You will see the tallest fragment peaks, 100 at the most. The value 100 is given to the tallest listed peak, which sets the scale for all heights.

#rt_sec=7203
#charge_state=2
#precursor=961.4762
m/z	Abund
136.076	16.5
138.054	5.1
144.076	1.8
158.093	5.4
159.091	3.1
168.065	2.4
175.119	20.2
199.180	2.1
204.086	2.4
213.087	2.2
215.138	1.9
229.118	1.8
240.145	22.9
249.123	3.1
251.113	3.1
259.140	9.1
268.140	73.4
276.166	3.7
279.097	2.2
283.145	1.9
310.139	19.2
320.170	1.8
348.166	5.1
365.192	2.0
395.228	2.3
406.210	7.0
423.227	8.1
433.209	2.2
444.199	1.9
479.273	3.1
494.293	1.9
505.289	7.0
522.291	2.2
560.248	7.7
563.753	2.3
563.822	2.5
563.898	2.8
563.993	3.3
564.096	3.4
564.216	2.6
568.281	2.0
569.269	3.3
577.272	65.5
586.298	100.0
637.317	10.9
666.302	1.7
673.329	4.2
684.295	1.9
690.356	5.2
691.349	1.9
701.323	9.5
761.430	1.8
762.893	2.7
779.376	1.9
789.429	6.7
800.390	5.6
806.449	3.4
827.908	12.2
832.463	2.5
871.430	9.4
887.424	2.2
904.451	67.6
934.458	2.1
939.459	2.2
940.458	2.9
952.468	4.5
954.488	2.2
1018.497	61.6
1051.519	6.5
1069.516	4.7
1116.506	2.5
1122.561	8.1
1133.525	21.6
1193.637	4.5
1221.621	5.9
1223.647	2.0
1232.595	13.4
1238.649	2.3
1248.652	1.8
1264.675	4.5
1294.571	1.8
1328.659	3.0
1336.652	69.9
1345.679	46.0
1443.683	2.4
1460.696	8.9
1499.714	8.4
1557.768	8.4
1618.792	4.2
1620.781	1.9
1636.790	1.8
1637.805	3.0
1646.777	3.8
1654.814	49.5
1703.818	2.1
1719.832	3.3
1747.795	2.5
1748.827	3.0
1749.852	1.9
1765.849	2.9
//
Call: [-17.0265]-QRPPDLVDFAVDYFTR
How sure: near certain
Alternative assignments: n/a
Modified residues: cyclisation to pyroglutamate on the N-terminus | Monoisotopic mass: 1920.9370 Da | Precursor error: +0.4 ppm | Intensity explained: 88% | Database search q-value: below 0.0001 | Observed mass: 1920.938 Da | Residues whose order the peaks leave open: Q1-R2
Assignments: 175.119 -> y1+ +R, 276.166 -> y2+ +T, 586.298 -> y4+ +YF, 701.323 -> y5+ +D, 800.390 -> y6+ +V, 871.430 -> y7+ +A, 1018.497 -> y8+ +F, 1133.525 -> y9+ +D, 1232.595 -> y10+ +V, 1345.679 -> y11+ +L, 1460.696 -> y12+ +D, 1557.768 -> y13+ +P, 779.376 -> y13++, 1654.814 -> y14+ +P, 827.908 -> y14++, 268.140 -> b2+ +[-17.0265]-QR, 365.192 -> b3+ +P, 577.272 -> b5+ +PD, 690.356 -> b6+ +L, 789.429 -> b7+ +V, 904.451 -> b8+ +D, 1051.519 -> b9+ +F, 1122.561 -> b10+ +A, 1221.621 -> b11+ +V, 1336.652 -> b12+ +D, 1499.714 -> b13+ +Y, 1646.777 -> b14+ +F, 158.093 -> y1-NH3+, 259.140 -> y2-NH3+, 406.210 -> y3-NH3+, 568.281 -> y4-H2O+, 569.269 -> y4-NH3+, 684.295 -> y5-NH3+, 1116.506 -> y9-NH3+, 1328.659 -> y11-NH3+, 1443.683 -> y12-NH3+, 1636.790 -> y14-H2O+, 251.113 -> b2-NH3+, 348.166 -> b3-NH3+, 560.248 -> b5-NH3+, 673.329 -> b6-NH3+, 887.424 -> b8-NH3+, 240.145 -> a2+, 761.430 -> a7+, 1193.637 -> a11+, 1618.792 -> a14+, 952.468 -> precursor-H2O++, 213.087 -> int PD, 229.118 -> int DL, 249.123 -> int FT, 279.097 -> int DY, 310.139 -> int PPD, 433.209 -> int VDFA, 522.291 -> int PPDLV, 637.317 -> int PPDLVD, 136.076 -> imm(Y), 1637.805 -> y14-H2O+ M+1

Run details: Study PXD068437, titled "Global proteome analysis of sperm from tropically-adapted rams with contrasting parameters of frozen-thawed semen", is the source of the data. The sample derives from Ovis aries. Washed sperm lysed in urea buffer, acetone-precipitated, reduced with DTT, alkylated with iodoacetamide, trypsin digested, C18 desalted; nano-UHPLC C18 with 170 min gradient, Q Exactive Plus, positive-mode DDA top-20 HCD, technical duplicates. Conditions of this sample: strain: hair sheep. The enzyme used for digestion was trypsin. These spectra were measured on Q Exactive Plus.